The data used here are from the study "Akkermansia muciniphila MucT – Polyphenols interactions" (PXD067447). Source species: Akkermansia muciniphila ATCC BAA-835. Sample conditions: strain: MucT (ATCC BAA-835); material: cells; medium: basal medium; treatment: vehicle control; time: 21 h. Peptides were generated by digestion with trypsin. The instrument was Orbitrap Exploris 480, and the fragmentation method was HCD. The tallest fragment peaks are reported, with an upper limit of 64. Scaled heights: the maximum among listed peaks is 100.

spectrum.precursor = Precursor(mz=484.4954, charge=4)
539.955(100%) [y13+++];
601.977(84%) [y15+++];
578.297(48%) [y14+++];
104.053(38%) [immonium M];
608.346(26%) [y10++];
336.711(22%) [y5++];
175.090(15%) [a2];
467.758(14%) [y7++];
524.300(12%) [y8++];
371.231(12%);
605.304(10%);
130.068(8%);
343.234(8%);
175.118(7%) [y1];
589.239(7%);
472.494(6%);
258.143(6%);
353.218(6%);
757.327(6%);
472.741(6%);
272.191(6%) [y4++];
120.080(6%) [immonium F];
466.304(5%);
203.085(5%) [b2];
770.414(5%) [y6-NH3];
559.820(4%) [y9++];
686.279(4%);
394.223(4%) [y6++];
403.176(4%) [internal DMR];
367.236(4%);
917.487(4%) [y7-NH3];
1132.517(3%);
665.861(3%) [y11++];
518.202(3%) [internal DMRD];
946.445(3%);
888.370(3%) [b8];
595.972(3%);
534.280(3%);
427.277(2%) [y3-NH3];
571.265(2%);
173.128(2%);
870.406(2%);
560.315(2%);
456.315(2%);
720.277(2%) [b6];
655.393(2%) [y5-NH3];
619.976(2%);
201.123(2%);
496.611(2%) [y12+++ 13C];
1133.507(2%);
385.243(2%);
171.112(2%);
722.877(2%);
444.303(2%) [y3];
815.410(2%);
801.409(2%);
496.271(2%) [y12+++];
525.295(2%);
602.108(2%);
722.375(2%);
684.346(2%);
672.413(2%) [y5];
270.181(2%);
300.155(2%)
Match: MADMRDPAIFDEVLRR
Assignment confidence: secure, 99%
Modifications: none
Elemental formula: C82H135N25O25S2
Theoretical neutral mass: 1933.9502 Da
Error: +1.2 ppm
Protein: Adenylosuccinate synthetase (purA, B2UPQ6)
Neutral mass: 1933.952 Da
Order not fixed by the main ion series: L14-R15